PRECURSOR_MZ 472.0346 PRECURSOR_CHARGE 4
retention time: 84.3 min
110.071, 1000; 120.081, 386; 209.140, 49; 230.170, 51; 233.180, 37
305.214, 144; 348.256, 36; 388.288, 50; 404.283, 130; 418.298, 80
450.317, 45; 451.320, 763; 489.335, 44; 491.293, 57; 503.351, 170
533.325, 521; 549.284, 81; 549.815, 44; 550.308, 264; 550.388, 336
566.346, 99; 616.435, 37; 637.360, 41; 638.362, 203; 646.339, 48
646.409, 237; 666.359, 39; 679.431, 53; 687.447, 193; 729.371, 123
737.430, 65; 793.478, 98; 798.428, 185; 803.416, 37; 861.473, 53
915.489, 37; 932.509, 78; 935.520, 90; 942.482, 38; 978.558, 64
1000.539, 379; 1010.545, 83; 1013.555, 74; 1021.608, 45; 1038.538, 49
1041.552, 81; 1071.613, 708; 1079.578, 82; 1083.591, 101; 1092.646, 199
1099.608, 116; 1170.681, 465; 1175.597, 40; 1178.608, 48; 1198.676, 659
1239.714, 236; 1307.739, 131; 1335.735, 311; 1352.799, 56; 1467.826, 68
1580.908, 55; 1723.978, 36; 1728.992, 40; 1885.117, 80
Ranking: no reliable match
Precursor neutral mass: 1884.109 Da

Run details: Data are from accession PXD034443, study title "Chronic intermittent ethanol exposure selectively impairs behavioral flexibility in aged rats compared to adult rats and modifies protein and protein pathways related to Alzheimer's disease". The sample is from Rattus norvegicus. The sample: material: hippocampus; time: aged (70 weeks old at start); tmt mix: ethanol gavage and water gavage rats; fraction: 21. Protein cleavage by trypsin. Spectrometer: Q Exactive HF.